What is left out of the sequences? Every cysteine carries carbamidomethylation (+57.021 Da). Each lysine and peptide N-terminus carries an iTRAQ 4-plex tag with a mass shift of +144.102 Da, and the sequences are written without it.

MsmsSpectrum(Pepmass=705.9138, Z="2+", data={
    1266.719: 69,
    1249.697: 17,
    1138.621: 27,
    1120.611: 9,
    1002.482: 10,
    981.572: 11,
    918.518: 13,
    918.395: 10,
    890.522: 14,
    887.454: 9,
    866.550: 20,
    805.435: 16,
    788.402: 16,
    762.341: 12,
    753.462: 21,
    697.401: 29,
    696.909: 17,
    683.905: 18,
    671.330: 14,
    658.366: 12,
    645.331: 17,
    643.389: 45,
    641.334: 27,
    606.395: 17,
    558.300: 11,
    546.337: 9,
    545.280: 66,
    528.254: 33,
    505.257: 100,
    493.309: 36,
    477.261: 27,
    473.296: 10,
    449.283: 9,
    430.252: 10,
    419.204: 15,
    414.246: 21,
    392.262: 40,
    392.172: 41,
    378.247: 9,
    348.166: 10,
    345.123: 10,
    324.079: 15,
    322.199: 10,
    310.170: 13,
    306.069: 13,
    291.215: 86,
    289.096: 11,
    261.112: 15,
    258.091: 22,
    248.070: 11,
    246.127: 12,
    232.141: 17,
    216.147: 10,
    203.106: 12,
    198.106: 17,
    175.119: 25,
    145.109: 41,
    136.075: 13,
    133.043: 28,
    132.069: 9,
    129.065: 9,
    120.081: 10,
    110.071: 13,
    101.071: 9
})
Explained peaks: 291.22 = y1, 392.26 = y2, 493.31 = y3, 606.40 = y4, 753.46 = y5, 866.55 = y6, 981.57 = y7, 430.25 = b2, 545.28 = b3, 658.37 = b4, 805.44 = b5, 918.52 = b6, 1120.61 = b8, 528.25 = b3-NH3, 641.33 = b4-NH3, 788.40 = b5-NH3, 890.52 = a6, 696.91 = parent-H2O++, 697.40 = parent-NH3++, 120.08 = immonium F, 145.11 = tag ion
Plausible peptides:
#1 REDLFITTK: 50%
#2 REDIFLTTK: 50%
The I/L forms fit the peaks equally well.

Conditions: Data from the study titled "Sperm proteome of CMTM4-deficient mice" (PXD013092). The sample was obtained from Mus musculus. Sample details: material: sperm; itraq mix: Cmtm4 knockout and wild type. For digestion, trypsin was used. The experiment used Q Exactive as its mass spectrometer.